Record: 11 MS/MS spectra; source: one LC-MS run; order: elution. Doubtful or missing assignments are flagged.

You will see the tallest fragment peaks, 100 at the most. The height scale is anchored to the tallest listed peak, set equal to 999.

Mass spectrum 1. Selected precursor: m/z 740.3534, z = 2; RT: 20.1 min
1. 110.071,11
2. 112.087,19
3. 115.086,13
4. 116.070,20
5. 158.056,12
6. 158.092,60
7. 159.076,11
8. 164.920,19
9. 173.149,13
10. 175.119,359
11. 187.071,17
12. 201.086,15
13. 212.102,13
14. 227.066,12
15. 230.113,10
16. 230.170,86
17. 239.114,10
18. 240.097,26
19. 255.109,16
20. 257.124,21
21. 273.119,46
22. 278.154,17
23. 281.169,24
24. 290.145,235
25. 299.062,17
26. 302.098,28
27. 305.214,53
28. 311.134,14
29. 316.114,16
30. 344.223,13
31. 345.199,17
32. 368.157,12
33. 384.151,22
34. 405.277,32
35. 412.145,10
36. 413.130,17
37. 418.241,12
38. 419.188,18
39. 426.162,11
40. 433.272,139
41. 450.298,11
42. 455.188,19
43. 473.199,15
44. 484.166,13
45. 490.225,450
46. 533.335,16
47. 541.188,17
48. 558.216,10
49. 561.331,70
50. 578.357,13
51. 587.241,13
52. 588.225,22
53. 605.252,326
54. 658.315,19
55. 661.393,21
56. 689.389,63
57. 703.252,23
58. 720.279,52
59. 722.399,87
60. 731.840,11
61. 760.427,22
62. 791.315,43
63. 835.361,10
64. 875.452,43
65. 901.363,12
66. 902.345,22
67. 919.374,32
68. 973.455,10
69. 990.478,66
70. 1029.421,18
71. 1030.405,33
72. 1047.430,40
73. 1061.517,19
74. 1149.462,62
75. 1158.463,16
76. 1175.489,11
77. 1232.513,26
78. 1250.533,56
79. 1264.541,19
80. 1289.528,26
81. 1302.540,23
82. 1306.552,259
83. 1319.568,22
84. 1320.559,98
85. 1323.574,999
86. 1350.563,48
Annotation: 175.119 (y1+), 290.145 (y2+), 419.188 (y3+), 490.225 (y4+), 605.252 (y5+), 720.279 (y6+), 791.315 (y7+), 919.374 (y8+), 1047.430 (y9+), 433.272 (b1+), 561.331 (b2+), 689.389 (b3+), 760.427 (b4+), 875.452 (b5+), 990.478 (b6+), 1061.517 (b7+), 158.092 (y1-NH3+), 273.119 (y2-NH3+), 473.199 (y4-NH3+), 587.241 (y5-H2O+), 588.225 (y5-NH3+), 703.252 (y6-NH3+), 901.363 (y8-H2O+), 902.345 (y8-NH3+), 1029.421 (y9-H2O+), 1030.405 (y9-NH3+), 973.455 (b6-NH3+), 405.277 (a1+), 533.335 (a2+), 661.393 (a3+), 731.840 (precursor-NH3++), 159.076 (int(AD-CO)), 187.071 (int(AD)), 201.086 (int(AE)), 257.124 (int(QQ)), 302.098 (int(ADD)), 316.114 (int(DAE)), 112.087 (immonium R-NH3), 305.214 (cleaved tag)
Interpretation: [TMTpro]-QQQADDAEDR [near certain, 99%]
Mass error: +0.0 ppm | Bonds covered: 9 of 9 | Order taken from the database: none

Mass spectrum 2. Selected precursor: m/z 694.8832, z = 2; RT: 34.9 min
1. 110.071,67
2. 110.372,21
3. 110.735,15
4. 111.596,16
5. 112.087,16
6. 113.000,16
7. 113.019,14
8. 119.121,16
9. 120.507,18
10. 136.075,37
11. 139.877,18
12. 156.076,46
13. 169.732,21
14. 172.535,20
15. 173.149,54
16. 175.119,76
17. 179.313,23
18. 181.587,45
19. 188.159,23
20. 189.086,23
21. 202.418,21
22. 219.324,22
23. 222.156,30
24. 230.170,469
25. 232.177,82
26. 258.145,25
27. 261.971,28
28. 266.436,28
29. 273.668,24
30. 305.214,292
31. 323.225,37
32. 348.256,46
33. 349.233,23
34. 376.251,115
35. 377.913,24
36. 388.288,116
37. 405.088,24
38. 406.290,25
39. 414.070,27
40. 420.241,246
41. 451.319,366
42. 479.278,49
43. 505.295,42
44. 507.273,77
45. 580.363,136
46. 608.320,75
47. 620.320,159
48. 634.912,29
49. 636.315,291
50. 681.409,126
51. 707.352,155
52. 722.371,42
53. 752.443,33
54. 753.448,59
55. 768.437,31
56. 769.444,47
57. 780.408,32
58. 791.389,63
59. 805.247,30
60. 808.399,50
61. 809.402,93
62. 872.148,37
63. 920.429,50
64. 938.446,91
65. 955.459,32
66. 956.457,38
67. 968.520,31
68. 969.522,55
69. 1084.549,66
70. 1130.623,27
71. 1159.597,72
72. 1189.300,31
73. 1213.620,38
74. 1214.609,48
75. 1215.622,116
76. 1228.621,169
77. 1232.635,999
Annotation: 451.319 (y1+), 580.363 (y2+), 681.409 (y3+), 752.443 (y4+), 968.520 (y6+), 420.241 (b1+), 507.273 (b2+), 636.315 (b3+), 707.352 (b4+), 808.399 (b5+), 479.278 (a2+), 608.320 (a3+), 780.408 (a5+), 305.214 (cleaved tag), 753.448 (y4+ isotope), 809.402 (b5+ isotope), 969.522 (y6+ isotope)
Interpretation: [TMTpro]-DSEATEK[TMTpro] as its M+1 isotope [near certain, 99%]
Bonds covered: 6 of 6 | Order taken from the database: none

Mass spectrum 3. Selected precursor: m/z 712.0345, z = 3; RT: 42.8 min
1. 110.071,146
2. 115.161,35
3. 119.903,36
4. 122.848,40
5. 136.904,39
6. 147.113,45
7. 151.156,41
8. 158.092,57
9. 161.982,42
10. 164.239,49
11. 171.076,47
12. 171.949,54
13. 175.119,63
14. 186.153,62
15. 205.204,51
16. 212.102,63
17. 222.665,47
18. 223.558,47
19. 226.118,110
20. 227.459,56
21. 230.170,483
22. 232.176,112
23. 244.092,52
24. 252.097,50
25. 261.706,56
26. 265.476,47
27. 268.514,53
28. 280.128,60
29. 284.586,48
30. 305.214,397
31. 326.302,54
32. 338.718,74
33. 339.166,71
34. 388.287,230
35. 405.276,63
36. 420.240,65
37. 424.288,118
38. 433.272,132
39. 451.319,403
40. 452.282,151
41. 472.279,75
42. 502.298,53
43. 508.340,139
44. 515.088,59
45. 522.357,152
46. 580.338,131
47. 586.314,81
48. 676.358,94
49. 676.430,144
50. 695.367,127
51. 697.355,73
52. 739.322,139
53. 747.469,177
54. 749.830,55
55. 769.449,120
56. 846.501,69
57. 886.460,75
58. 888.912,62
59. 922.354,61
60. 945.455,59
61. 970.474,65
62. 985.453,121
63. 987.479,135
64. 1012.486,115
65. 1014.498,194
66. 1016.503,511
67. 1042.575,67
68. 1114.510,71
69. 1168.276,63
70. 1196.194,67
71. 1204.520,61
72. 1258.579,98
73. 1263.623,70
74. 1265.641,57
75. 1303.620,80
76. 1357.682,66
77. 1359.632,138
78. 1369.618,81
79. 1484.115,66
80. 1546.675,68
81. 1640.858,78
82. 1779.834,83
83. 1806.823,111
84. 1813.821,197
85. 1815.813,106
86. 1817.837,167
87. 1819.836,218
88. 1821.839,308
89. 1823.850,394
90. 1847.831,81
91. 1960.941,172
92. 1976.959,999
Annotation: 451.319 (y1+), 522.357 (y2+), 747.469 (y4+), 1357.682 (y10+), 433.272 (b1+), 676.358 (b3+), 985.453 (b6+), 1369.618 (b10-H2O+), 405.276 (a1+), 305.214 (cleaved tag)
Interpretation: [TMTpro]-QNETADEATTPQAK[TMTpro] with a sodium ion in place of a proton (+21.982 Da); the site is not settled [toss-up, 40%]; alternatively anything else [toss-up, 60%]

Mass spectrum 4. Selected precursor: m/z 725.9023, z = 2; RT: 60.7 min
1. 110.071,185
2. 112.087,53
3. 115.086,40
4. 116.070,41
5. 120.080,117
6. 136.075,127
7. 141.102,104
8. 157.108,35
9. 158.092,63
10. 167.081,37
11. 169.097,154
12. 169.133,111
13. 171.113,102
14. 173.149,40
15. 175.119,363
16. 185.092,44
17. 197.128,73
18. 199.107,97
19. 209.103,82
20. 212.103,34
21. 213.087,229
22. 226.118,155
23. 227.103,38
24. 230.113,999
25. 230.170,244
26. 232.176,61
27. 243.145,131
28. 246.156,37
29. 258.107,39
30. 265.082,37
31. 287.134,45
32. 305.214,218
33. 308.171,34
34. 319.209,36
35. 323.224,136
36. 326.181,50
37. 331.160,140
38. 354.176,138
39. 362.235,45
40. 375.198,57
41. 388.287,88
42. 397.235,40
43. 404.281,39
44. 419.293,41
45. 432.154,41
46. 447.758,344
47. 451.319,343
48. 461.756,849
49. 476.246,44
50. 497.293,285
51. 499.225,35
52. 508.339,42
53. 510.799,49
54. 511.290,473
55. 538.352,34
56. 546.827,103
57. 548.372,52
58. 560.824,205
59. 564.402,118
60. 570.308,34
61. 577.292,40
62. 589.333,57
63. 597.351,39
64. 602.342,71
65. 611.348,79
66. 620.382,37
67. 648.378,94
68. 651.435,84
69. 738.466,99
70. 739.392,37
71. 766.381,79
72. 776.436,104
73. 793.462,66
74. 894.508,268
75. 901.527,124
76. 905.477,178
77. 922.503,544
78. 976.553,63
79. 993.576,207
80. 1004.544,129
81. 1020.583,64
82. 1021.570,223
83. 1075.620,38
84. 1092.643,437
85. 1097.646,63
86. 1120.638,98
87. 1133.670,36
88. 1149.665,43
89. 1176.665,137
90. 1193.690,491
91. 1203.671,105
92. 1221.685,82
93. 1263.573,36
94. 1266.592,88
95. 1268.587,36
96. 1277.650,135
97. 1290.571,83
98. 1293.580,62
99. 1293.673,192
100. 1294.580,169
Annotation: 230.113 (y2+), 331.160 (y3+), 793.462 (b4+), 922.503 (b5+), 461.756 (b5++), 1021.570 (b6+), 511.290 (b6++), 1120.638 (b7+), 560.824 (b7++), 1221.685 (b8+), 611.348 (b8++), 212.103 (y2-H2O+), 213.087 (y2-NH3+), 648.378 (b3-NH3+), 776.436 (b4-NH3+), 905.477 (b5-NH3+), 1004.544 (b6-NH3+), 1203.671 (b8-H2O+), 602.342 (b8-H2O++), 894.508 (a5+), 993.576 (a6+), 1092.643 (a7+), 1193.690 (a8+), 112.087 (immonium R-NH3), 120.080 (immonium F), 305.214 (cleaved tag)
Interpretation: [TMTpro]-RGFQEVVTPN [near certain, 98%]
Mass error: -0.0 ppm | Bonds covered: 5 of 9 | Order taken from the database: R1-Q4, P9-N10

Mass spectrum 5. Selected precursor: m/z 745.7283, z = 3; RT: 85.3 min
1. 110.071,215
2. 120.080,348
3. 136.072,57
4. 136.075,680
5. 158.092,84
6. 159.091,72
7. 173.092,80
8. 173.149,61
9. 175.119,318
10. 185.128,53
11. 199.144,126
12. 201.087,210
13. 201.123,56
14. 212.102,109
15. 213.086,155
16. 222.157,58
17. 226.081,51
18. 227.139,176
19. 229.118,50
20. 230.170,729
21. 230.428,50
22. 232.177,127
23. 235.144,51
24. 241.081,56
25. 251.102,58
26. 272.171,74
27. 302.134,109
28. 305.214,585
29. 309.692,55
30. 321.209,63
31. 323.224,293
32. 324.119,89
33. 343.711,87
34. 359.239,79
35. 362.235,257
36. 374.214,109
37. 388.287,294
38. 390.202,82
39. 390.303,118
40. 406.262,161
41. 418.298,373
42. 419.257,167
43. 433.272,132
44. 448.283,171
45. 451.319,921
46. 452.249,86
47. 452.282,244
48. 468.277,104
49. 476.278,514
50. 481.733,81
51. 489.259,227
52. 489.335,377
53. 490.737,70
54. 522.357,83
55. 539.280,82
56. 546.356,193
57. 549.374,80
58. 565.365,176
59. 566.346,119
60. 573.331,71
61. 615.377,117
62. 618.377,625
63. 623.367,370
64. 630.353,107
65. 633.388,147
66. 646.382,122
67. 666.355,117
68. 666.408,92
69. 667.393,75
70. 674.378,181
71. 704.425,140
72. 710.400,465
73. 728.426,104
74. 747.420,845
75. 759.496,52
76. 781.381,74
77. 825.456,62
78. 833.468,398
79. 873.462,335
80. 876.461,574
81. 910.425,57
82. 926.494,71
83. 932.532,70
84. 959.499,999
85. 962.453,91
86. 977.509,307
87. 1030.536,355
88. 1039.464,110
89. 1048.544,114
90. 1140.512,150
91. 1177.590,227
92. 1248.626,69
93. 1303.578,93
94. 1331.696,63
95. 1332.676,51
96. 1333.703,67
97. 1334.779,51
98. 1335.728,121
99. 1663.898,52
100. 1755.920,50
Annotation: 451.319 (y1+), 566.346 (y2+), 623.367 (y3+), 710.400 (y4+), 873.462 (y5+), 418.298 (b1+), 489.335 (b2+), 618.377 (b3+), 747.420 (b4+), 876.461 (b5+), 977.509 (b6+), 1048.544 (b7+), 1177.590 (b8+), 1248.626 (b9+), 959.499 (b6-H2O+), 1030.536 (b7-H2O+), 390.303 (a1+), 173.092 (int(TA)), 185.128 (int(AI)), 201.087 (int(AE)), 251.102 (int(YS)), 302.134 (int(ETA)), 136.075 (immonium Y), 305.214 (cleaved tag)
Interpretation: [TMTpro]-LAEEETAEAIYSGDK[TMTpro] as its M+1 isotope [near certain, 99%]
Bonds covered: 14 of 14 | Order taken from the database: none

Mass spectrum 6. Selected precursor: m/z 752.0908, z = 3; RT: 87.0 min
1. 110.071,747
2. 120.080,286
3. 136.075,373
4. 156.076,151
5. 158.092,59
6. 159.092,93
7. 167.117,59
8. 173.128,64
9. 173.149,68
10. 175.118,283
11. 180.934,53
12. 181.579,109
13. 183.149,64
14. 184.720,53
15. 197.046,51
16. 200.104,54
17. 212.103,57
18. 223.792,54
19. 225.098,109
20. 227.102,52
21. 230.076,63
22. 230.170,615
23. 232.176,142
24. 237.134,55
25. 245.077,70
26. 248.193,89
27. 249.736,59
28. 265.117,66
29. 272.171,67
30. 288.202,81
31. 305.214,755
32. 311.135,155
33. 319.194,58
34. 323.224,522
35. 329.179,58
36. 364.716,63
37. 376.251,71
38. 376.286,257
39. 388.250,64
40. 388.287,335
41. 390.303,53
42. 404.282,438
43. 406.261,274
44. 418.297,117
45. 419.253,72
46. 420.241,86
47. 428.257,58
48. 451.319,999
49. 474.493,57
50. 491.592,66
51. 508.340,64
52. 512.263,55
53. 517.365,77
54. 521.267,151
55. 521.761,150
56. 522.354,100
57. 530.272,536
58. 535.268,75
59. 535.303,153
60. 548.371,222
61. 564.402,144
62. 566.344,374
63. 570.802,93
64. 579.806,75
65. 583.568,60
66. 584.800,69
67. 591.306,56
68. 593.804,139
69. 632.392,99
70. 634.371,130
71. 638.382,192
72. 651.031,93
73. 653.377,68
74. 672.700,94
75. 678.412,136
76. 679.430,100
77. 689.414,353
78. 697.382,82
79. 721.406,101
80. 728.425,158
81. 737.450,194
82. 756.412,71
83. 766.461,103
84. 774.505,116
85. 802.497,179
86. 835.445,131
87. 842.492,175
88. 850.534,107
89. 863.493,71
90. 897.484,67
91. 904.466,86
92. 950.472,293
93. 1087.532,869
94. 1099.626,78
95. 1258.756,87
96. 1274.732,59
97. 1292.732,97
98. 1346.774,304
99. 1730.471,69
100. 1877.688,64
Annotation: 451.319 (y1+), 566.344 (y2+), 679.430 (y3+), 842.492 (y4+), 406.261 (b1+), 535.303 (b2+), 634.371 (b3+), 721.406 (b4+), 835.445 (b5+), 950.472 (b6+), 1087.532 (b7+), 593.804 (b8++), 535.268 (b7-H2O++), 584.800 (b8-H2O++), 110.071 (immonium H), 136.075 (immonium Y), 305.214 (cleaved tag)
Interpretation: [TMTpro]-TEVSNN[Deamidated]HVLIYLDK[TMTpro] [very likely, 95%]
Mass error: +0.2 ppm | Bonds covered: 12 of 13 | Order taken from the database: none

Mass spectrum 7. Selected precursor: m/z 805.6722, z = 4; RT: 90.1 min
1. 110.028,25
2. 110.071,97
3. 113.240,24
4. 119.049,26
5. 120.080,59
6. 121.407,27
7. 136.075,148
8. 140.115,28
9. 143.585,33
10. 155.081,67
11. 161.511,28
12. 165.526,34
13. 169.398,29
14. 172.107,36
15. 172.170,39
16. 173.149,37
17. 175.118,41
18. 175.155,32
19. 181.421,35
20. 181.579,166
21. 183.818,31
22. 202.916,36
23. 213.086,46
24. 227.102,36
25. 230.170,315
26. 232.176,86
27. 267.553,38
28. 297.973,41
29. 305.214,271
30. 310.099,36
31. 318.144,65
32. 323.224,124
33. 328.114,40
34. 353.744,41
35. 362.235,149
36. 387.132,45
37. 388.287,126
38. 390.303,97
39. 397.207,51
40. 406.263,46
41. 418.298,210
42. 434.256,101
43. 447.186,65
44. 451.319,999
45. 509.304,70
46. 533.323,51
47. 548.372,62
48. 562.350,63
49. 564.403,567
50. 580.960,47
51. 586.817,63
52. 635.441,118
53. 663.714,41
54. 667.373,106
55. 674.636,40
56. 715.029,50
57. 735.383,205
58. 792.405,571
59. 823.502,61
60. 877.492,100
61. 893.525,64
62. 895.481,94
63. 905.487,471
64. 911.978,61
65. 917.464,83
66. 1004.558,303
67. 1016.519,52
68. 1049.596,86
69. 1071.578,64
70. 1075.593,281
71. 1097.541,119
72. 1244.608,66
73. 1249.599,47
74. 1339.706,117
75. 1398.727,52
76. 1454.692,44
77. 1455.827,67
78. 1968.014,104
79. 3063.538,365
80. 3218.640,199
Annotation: 451.319 (y1+), 564.403 (y2+), 823.502 (y4+), 1071.578 (y6+), 586.817 (y7++), 1398.727 (y9+), 362.235 (b1+), 509.304 (b2+), 667.373 (b4+), 895.481 (b6+), 1097.541 (b8+), 120.080 (immonium F), 136.075 (immonium Y), 305.214 (cleaved tag)
Interpretation: [TMTpro]-GFTGIDSDYEK[TMTpro]PETPEC[Carbamidomethyl]VLK[TMTpro] plus a sodium ion in place of a proton (+21.982 Da), site not determined [very likely, 90%]

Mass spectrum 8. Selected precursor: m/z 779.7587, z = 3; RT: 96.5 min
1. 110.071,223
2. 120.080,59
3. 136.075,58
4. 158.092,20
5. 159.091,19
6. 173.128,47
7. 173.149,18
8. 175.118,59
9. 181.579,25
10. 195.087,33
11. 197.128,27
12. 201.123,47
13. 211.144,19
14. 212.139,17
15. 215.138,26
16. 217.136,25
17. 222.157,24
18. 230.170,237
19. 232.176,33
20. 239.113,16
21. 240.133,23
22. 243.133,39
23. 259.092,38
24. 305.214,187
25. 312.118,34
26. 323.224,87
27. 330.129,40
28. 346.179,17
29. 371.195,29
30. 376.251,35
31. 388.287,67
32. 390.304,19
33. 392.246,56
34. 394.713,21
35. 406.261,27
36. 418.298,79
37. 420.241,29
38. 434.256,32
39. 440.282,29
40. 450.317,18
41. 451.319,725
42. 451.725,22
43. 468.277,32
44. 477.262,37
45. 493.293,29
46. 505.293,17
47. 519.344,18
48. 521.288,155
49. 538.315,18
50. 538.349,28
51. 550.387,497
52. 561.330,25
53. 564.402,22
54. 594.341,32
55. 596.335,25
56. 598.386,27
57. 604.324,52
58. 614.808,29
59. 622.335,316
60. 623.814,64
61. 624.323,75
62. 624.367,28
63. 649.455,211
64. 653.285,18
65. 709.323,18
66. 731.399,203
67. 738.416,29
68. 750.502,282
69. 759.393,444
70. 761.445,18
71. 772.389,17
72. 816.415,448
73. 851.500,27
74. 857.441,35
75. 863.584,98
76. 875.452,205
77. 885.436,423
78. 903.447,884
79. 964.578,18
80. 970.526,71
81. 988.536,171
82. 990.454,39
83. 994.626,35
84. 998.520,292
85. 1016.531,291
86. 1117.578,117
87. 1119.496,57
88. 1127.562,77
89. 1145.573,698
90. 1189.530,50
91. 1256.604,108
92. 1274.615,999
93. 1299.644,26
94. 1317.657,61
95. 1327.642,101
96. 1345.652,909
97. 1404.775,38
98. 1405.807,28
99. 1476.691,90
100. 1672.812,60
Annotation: 451.319 (y1+), 550.387 (y2+), 649.455 (y3+), 750.502 (y4+), 863.584 (y5+), 392.246 (b1+), 521.288 (b2+), 622.335 (b3+), 759.393 (b4+), 816.415 (b5+), 903.447 (b6+), 1016.531 (b7+), 1145.573 (b8+), 1256.604 (b9+), 1327.642 (b10+), 604.324 (b3-H2O+), 371.195 (b4-H2O++), 885.436 (b6-H2O+), 998.520 (b7-H2O+), 1127.562 (b8-H2O+), 493.293 (a2+), 594.341 (a3+), 731.399 (a4+), 875.452 (a6+), 988.536 (a7+), 1117.578 (a8+), 1299.644 (a10+), 173.128 (int(SL-CO)), 195.087 (int(HG)), 197.128 (int(LT-H2O)), 201.123 (int(SL)), 215.138 (int(LT)), 239.113 (int(TH)), 243.133 (int(LE)), 312.118 (int(EE[Dehydrated]A)), 110.071 (immonium H), 305.214 (cleaved tag)
Interpretation: [TMTpro]-SETHGSLEE[Dehydrated]AM[Oxidation]LTVVK[TMTpro] [likely, 65%]; alternatively [TMTpro]-SETHGSLE[Dehydrated]EAM[Oxidation]LTVVK[TMTpro] [long shot, 10%]; alternatively anything else [long shot, 25%]
Localization is not certain.

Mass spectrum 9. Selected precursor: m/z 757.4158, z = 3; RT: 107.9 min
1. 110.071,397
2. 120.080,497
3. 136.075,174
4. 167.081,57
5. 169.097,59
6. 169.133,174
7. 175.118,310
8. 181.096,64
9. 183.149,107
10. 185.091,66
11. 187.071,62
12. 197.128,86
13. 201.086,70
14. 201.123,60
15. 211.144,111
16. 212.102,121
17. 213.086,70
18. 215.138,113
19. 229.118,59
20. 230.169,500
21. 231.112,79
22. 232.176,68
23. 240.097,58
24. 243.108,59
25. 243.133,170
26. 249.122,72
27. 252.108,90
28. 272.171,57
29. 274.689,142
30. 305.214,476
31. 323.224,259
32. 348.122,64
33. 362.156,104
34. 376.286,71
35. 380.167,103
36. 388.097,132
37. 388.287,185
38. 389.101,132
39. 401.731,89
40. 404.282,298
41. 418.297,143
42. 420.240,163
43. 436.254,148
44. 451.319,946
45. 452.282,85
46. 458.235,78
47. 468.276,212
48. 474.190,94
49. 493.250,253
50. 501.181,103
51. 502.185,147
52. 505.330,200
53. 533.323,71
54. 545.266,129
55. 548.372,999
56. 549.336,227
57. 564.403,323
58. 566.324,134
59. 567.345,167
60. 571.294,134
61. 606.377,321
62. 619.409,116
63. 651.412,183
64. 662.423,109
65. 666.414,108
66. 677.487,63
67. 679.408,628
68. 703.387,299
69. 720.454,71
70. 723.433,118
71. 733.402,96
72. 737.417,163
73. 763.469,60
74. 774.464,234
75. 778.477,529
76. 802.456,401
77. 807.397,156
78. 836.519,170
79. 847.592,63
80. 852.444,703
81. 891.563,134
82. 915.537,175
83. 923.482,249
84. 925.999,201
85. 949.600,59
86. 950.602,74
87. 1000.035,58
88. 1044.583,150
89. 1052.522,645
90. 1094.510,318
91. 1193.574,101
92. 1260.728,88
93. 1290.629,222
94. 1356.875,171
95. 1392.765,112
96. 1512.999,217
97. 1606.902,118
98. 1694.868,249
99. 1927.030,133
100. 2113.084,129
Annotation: 175.118 (y1+), 181.096 (y3++), 458.235 (y4+), 545.266 (y5+), 807.397 (y7+), 1094.510 (y10+), 1193.574 (y11+), 1290.629 (y12+), 452.282 (b1+), 566.324 (b3+), 679.408 (b4+), 778.477 (b5+), 891.563 (b6+), 651.412 (a4+), 120.080 (immonium F), 136.075 (immonium Y), 305.214 (cleaved tag)
Interpretation: [TMTpro]-FGGLVLSPVGTEYVSPADR as its M+2 isotope [near certain, 99%]
Bonds covered: 13 of 18 | Order taken from the database: G10-E12, Y13-V14, A17-D18

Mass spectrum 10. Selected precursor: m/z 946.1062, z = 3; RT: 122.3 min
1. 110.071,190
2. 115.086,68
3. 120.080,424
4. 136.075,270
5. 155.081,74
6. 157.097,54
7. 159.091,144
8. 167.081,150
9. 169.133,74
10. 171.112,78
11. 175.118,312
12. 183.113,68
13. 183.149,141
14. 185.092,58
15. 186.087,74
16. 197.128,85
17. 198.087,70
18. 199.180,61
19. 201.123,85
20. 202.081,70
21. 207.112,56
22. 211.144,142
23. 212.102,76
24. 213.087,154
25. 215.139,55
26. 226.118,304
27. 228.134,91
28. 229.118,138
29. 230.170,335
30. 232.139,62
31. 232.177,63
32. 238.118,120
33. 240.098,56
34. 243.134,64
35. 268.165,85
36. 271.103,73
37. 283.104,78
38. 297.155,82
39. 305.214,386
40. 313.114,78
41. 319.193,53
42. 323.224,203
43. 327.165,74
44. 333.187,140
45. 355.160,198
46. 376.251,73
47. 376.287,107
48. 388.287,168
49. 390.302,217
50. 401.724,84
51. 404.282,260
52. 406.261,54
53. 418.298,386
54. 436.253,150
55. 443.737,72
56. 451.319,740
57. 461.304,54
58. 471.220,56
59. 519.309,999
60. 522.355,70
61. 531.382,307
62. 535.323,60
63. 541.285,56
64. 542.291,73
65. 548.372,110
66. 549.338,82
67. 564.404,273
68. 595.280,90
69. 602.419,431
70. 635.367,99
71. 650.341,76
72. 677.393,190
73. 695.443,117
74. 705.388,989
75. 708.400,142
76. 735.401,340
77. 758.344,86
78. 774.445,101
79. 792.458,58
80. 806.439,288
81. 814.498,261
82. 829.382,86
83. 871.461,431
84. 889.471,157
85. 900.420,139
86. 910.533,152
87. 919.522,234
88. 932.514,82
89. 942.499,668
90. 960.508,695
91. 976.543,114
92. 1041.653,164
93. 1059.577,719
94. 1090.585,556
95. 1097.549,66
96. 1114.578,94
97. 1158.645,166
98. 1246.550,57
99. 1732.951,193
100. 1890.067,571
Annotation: 175.118 (y1+), 333.187 (y3+), 595.280 (y5+), 758.344 (y6+), 829.382 (y7+), 900.420 (y8+), 418.298 (b1+), 531.382 (b2+), 602.419 (b3+), 814.498 (b5+), 1090.585 (b7-H2O+), 390.302 (a1+), 120.080 (immonium F), 136.075 (immonium Y), 305.214 (cleaved tag)
Interpretation: [TMTpro]-ILAPDM[Oxidation]FTESDDMFAAYFDSAR as its M+3 isotope [toss-up, 45%]; alternatively [TMTpro]-ILAPDMFTESDDM[Oxidation]FAAYFDSAR as its M+3 isotope [toss-up, 40%]
Localization is not certain.

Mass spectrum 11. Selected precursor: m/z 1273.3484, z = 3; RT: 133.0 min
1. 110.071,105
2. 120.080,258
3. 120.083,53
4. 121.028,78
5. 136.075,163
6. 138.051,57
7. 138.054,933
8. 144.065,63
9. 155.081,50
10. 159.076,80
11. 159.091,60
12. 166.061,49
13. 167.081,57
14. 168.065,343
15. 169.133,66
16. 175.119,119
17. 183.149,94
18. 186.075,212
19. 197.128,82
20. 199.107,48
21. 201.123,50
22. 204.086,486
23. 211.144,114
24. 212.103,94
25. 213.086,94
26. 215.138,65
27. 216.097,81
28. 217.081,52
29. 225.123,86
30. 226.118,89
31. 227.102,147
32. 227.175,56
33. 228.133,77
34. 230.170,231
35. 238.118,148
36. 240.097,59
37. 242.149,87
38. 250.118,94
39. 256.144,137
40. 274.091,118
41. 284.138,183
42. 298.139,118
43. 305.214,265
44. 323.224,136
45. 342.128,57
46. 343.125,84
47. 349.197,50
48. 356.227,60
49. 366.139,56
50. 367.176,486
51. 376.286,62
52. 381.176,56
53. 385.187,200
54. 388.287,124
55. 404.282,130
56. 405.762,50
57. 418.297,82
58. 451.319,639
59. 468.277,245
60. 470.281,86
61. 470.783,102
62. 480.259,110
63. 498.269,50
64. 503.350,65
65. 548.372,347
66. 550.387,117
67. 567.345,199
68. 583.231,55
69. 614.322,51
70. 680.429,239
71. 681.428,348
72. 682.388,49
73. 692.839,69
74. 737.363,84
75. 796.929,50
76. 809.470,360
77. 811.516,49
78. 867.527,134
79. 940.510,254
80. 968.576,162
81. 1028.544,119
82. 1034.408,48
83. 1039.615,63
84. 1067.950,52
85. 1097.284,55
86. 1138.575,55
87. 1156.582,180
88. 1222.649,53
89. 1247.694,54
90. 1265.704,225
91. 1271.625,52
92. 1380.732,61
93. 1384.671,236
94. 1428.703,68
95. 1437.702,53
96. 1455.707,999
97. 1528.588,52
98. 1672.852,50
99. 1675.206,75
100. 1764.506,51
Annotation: 451.319 (y1+), 550.387 (y2+), 681.428 (y3+), 867.527 (y5+), 968.576 (y6+), 1039.615 (y7+), 1265.704 (y9+), 1380.732 (y10+), 468.277 (b1+), 567.345 (b2+), 680.429 (b3+), 809.470 (b4+), 940.510 (b5+), 1156.582 (b7+), 1384.671 (b9+), 1455.707 (b10+), 1247.694 (y9-H2O+), 1138.575 (b7-H2O+), 1437.702 (b10-H2O+), 298.139 (int(PEA)), 342.128 (int(DPE)), 367.176 (int(PWT-H2O)), 385.187 (int(PWT)), 498.269 (int(PWTI)), 136.075 (immonium Y), 159.091 (immonium W), 305.214 (cleaved tag)
Interpretation: [TMTpro]-YVLEMSENNAPWTILLASVDPEATSVMVK[TMTpro] as its M+2 isotope [near certain, 99%]
Bonds covered: 16 of 28 | Order taken from the database: S6-E7, P11-V19, P21-E22, S25-V26

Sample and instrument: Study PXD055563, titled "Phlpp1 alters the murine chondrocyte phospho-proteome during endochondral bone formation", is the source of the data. Species sampled: Mus musculus. The digestion used trypsin. What were the spectra measured on? Orbitrap Fusion Lumos.